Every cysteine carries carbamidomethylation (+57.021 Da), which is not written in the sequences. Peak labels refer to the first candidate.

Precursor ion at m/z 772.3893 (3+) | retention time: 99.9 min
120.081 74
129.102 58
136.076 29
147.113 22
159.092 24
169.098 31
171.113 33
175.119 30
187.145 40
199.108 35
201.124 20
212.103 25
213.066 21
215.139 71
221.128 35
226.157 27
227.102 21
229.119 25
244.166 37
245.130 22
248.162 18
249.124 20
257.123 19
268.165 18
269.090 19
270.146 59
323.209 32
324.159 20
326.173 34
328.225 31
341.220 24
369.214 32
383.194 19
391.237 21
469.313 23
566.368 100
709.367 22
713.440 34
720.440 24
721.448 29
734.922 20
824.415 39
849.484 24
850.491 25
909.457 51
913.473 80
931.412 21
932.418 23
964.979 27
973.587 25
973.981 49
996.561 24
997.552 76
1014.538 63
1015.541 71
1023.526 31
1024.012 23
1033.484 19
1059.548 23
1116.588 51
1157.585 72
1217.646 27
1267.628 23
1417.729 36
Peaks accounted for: y1 +K at 147.113; y2 +T at 248.162; y10 at 1217.646; y12 +AE at 1417.729; y12^2 at 709.367; y14^2 +TE at 824.415; y16^2 +GL at 909.457; y17^2 +E at 973.981; y18^2 +V at 1023.526; b2 +TP at 199.108; b3 +A at 270.146; b4 +V at 369.214; y1-H2O at 129.102; y17-H2O^2 at 964.979; a2 at 171.113; a4 at 341.220; PAV internal at 268.165
Suggested sequence: TPAVEGLTEAEEEELRAELTK 90%
Molecular formula: C98H163N25O39; Calculated monoisotopic mass: 2314.1540 Da; Error: -3.4 ppm; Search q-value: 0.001; From protein: Tumor protein D54 (TPD52L2, O43399); Protein positions: 35-55; Precursor neutral mass: 2314.146 Da; Order not shown by the fragments: T1-P2, G6-L7, T8-E9, A10-E11, E12-L19

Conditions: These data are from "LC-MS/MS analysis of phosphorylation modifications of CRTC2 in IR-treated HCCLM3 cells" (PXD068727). Derived from Homo sapiens. The study sought interaction partners and phosphorylation sites of CRTC2 after DNA damage. The sample: strain: HCCLM3; material: cells; treatment: ionizing irradiation; extract: CRTC2 pull-down, tryptic digest. The digestion used trypsin. Setup: Orbitrap Eclipse, HCD.